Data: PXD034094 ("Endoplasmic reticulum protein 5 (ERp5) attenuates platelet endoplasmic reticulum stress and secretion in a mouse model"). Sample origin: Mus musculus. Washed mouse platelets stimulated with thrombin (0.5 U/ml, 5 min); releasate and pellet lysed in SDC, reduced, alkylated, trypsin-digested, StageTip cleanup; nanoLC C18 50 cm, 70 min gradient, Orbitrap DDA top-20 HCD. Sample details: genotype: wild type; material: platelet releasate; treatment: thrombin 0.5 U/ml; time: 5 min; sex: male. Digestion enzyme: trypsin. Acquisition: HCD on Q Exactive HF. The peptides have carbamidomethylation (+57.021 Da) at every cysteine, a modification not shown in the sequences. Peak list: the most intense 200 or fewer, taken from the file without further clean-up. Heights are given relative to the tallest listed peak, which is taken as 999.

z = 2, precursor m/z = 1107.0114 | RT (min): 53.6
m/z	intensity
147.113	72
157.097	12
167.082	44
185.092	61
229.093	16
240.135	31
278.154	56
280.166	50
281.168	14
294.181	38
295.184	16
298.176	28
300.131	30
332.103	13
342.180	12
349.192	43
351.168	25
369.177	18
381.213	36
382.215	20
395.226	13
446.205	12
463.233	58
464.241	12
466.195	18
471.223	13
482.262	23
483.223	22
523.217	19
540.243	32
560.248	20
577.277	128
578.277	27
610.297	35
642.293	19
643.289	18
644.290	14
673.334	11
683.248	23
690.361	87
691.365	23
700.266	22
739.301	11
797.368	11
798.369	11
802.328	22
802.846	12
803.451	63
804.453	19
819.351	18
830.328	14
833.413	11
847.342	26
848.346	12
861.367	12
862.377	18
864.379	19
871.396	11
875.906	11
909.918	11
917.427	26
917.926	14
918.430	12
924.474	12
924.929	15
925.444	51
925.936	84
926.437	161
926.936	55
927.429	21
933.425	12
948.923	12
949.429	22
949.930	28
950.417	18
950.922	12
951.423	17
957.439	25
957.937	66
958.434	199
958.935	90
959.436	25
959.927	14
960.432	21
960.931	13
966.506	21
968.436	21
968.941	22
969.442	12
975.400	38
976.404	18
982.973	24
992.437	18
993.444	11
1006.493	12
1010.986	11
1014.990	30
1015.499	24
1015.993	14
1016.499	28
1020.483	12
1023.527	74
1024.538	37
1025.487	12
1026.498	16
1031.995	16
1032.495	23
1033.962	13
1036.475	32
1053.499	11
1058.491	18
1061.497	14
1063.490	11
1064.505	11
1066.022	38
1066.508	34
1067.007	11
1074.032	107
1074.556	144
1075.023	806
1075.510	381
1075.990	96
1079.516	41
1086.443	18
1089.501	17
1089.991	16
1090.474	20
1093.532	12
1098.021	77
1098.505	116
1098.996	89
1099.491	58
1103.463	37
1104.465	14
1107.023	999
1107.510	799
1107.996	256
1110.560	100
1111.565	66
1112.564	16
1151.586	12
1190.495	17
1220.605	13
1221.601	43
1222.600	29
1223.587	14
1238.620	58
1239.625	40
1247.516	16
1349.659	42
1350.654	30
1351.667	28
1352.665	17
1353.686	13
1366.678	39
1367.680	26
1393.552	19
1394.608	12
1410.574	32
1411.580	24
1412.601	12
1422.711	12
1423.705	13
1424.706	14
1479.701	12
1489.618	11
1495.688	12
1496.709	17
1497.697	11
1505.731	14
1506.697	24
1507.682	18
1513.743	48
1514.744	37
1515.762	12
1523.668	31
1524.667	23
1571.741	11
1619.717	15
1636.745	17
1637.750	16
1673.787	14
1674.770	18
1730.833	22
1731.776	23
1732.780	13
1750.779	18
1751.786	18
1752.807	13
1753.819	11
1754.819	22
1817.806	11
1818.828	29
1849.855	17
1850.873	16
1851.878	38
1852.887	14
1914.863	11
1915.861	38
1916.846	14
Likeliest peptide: [-17.0265]-QKENGCFQQSGYLLNNAMK
Probability correct: 99%
Chemical formula: C94H145N27O31S2
Calculated mass: 2212.0041 Da
Precursor mass error: +1.9 ppm
Explained intensity: 27%
Bond coverage: 17 of 18
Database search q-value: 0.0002
Source protein: Pregnancy zone protein (Pzp, Q61838)
Location: 1087-1105
Residues the ladder does not order: Q1-K2
Peak annotations:
147.113 y1
240.135 b2
278.154 y2
300.131 int. NNA
332.103 int. NGC
342.180 int. LNN
349.192 y3
351.168 b3-H2O
369.177 b3
446.205 y4-NH3
463.233 y4
466.195 b4-NH3
483.223 b4
523.217 b5-NH3
540.243 b5
560.248 y5-NH3
577.277 y5
578.277 y5 isotope
673.334 y6-NH3
683.248 b6-NH3
690.361 y6
691.365 y6 isotope
700.266 b6
803.451 y7
804.453 y7 isotope
819.351 a7
830.328 b7-NH3
847.342 b7
848.346 b7 isotope
875.906 b15++
966.506 y8
968.436 b17++
968.941 b17++ isotope
969.442 b17++ 2nd isotope
975.400 b8
976.404 b8 isotope
1006.493 y9-NH3
1023.527 y9
1024.538 y9 isotope
1033.962 b18++
1086.443 b9-NH3
1093.532 y10-NH3
1098.021 precursor-H2O++
1098.505 precursor-NH3++
1103.463 b9
1104.465 b9 isotope
1110.560 y10
1111.565 y10 isotope
1112.564 y10 2nd isotope
1190.495 b10
1220.605 y11-H2O
1221.601 y11-NH3
1222.600 y11-NH3 isotope
1238.620 y11
1239.625 y11 isotope
1247.516 b11
1349.659 y12-NH3
1350.654 y12-NH3 isotope
1351.667 y12-NH3 2nd isotope
1352.665 y12-NH3 3rd isotope
1366.678 y12
1367.680 y12 isotope
1393.552 b12-NH3
1410.574 b12
1411.580 b12 isotope
1496.709 y13-NH3
1513.743 y13
1514.744 y13 isotope
1523.668 b13
1524.667 b13 isotope
1619.717 b14-NH3
1636.745 b14
1637.750 b14 isotope
1673.787 y14
1750.779 b15
1751.786 b15 isotope